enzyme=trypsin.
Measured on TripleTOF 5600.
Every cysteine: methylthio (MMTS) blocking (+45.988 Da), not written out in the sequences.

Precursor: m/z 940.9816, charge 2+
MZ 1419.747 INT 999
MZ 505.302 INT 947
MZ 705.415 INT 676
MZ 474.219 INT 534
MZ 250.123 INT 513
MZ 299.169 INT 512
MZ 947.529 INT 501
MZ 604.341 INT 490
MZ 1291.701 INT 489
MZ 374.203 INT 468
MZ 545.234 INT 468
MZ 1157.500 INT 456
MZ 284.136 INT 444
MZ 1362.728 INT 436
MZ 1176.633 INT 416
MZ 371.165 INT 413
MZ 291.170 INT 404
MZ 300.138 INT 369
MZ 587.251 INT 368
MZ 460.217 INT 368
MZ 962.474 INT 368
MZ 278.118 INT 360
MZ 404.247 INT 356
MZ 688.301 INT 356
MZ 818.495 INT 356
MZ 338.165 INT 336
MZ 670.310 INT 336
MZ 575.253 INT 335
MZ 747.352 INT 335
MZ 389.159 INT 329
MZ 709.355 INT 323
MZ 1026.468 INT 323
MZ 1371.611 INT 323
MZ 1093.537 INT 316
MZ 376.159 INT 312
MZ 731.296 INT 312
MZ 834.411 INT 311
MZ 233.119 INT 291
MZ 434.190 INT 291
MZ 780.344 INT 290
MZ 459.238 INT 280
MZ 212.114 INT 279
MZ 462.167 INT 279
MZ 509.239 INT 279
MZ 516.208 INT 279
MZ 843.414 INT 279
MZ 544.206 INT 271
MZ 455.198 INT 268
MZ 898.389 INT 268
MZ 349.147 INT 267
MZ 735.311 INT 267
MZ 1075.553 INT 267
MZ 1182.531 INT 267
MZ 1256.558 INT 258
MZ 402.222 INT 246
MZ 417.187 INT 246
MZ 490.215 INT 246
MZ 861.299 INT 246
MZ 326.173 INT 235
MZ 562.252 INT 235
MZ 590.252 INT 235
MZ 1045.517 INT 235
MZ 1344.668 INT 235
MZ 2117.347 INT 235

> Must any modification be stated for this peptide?
The answer is no.

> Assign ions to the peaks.
291.170 y3+ +SGK
404.247 y4+ +I
505.302 y5+ +T
705.415 y7+ +TV
818.495 y8+ +I
947.529 y9+ +E
1176.633 y11+ +TQ
1362.728 y13+ +AD
1419.747 y14+ +G
299.169 b3+ +LAN
688.301 b7-NH3+

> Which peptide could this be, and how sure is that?
LANYGADTQEITVTISGK, high, 99%

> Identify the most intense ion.
That's y14+ at m/z 1419.747, in other words the last 14 residues (GADTQEITVTISGK), charge 1+.

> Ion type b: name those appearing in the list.
b3.

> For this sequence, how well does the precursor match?
The expected m/z is 940.9836, making the error -2.2 ppm.

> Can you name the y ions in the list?
y3, y4, y5, y7, y8, y9, y11, y13 and y14.